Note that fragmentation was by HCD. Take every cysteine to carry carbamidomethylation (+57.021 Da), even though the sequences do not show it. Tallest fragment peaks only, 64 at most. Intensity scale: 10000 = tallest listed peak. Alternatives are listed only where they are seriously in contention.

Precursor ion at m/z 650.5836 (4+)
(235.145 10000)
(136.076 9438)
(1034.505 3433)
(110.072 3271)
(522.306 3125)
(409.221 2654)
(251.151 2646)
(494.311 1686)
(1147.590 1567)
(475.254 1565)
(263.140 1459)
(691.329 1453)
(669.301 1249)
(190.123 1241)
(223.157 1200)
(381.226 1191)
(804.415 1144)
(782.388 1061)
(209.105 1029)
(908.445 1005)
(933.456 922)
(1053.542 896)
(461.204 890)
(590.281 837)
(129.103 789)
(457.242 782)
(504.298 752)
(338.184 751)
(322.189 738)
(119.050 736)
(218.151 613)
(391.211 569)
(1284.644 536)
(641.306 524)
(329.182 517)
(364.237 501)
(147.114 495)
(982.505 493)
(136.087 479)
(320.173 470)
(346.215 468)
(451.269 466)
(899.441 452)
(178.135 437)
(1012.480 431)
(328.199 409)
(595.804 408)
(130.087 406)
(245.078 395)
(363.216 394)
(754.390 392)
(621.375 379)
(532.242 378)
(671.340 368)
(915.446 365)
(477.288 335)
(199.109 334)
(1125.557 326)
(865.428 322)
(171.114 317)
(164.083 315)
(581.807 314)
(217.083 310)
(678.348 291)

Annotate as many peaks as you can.
147.114 y1, 218.151 y2, 475.254 y4, 590.281 y5, 691.329 y6, 804.415 y7, 933.456 y8, 1034.505 y9, 1147.590 y10, 1284.644 y11, 678.348 y12 2+, 908.445 y16 2+, 263.140 b2, 129.103 y1-H2O, 130.087 y1-NH3, 328.199 y3-H2O, 329.182 y3-NH3, 457.242 y4-H2O, 915.446 y8-H2O, 899.441 y16-H2O 2+, 235.145 a2, 171.114 VA internal, 199.109 PT internal, 209.105 AH internal, 217.083 TD internal, 223.157 LH-CO internal, 245.078 DE internal, 251.151 LH internal, 320.173 SLH-H2O internal, 322.189 AHL internal, 338.184 SLH internal, 364.237 LHL internal, 409.221 ASLH internal, 451.269 SLHL internal, 461.204 PTFD internal, 532.242 PTFDA internal, 669.301 PTFDAH internal, 110.072 imm. H, 136.076 imm. Y

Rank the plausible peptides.
YVASLHLPTFDAHLTELTDEQAK (99%)

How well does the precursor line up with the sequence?
A theoretical m/z of 650.5814 puts the error at +3.3 ppm.

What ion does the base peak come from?
Ion: a2. m/z: 235.145. Corresponds to the first 2 residues (YV), charge 1+, minus CO.

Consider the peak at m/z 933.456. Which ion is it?
The peak at m/z 933.456 comes from y8, that is, the last 8 residues (ELTDEQAK), charge 1+.

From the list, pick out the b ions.
b2.